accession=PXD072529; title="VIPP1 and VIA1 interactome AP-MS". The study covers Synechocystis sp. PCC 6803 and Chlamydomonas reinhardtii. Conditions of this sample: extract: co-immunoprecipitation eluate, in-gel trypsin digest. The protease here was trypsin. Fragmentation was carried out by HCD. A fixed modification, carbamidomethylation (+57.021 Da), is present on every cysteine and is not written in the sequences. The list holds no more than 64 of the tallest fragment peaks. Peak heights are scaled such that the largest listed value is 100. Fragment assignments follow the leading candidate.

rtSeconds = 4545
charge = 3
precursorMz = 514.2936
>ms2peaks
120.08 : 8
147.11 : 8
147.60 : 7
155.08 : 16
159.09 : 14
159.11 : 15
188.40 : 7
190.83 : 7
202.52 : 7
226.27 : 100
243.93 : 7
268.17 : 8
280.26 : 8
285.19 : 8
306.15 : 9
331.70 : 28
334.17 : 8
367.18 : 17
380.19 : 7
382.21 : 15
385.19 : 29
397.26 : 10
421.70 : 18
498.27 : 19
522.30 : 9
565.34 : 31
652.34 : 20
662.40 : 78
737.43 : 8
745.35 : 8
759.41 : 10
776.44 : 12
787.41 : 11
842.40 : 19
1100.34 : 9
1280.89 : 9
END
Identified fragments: 147.11 (y1 +K) | 397.26 (y3 +HL) | 565.34 (y5 +PA) | 662.40 (y6 +P) | 331.70 (y6 2+) | 776.44 (y7 +N) | 522.30 (y10 2+ +PGL) | 385.19 (b3 +PTW) | 498.27 (b4 +L) | 652.34 (b6 +PG) | 759.41 (y7-NH3) | 367.18 (b3-H2O) | 155.08 (int(PG)) | 268.17 (int(LPG)) | 306.15 (int(PAH)) | 380.19 (int(NPPA)) | 382.21 (int(PGLN)) | 159.09 (Imm-W)
Peptide: PTWLPGLNPPAHLK, secure
PTMs: none
Chemical formula: C74H113N19O17
Error: +1.8 ppm
Share of listed intensity explained: 57%
Cleavages seen: 8 of 13
Residues the ladder does not order: P1-W3, P5-G6, P10-A11, H12-L13